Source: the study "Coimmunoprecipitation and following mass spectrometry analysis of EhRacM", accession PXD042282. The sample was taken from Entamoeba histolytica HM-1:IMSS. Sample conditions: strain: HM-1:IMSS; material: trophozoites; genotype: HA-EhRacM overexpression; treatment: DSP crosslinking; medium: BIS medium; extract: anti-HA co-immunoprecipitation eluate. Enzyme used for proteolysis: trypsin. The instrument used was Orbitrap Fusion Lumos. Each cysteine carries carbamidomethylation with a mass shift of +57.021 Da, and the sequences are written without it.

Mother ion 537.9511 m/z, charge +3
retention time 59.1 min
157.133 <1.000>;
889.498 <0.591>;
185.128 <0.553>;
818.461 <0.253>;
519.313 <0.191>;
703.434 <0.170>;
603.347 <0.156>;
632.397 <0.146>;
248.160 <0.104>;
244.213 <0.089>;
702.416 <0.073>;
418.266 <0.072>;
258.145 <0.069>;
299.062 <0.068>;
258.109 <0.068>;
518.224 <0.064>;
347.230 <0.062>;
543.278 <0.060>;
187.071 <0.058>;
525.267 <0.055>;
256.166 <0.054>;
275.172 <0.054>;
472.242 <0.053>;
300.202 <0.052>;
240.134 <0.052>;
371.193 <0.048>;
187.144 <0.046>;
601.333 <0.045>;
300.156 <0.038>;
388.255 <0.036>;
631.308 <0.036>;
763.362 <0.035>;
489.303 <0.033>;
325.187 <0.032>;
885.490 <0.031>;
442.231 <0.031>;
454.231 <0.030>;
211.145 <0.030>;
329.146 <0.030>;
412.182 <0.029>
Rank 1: EKYDINFVNTIQK (confidence 0.90)
Mods: none; Theoretical neutral mass: 1610.8304 Da; Precursor error: +0.6 ppm; Matched intensity: 13%; Cleavages seen: 7 of 12; Stretches of unproven order: E1-K2, Y3-N6, Q12-K13
Ion assignments: y2 +QK at 275.172 | y3 +I at 388.255 | y4 +T at 489.303 | y5 +N at 603.347 | y6 +V at 702.416 | b2 +EK at 258.145 | b6 at 763.362 | b2-H2O at 240.134 | b4-H2O at 518.224 | b5-H2O at 631.308
Probably mixed in: ALADAITAVTK (2+), giving b2 at 185.128 | y2 at 248.160 | b3 at 256.166 | y3 at 347.230 | b4 at 371.193 | y4 at 418.266 | b5 at 442.231 | y5 at 519.313 | y6 at 632.397 | y7 at 703.434 | y8 at 818.461 | y9 at 889.498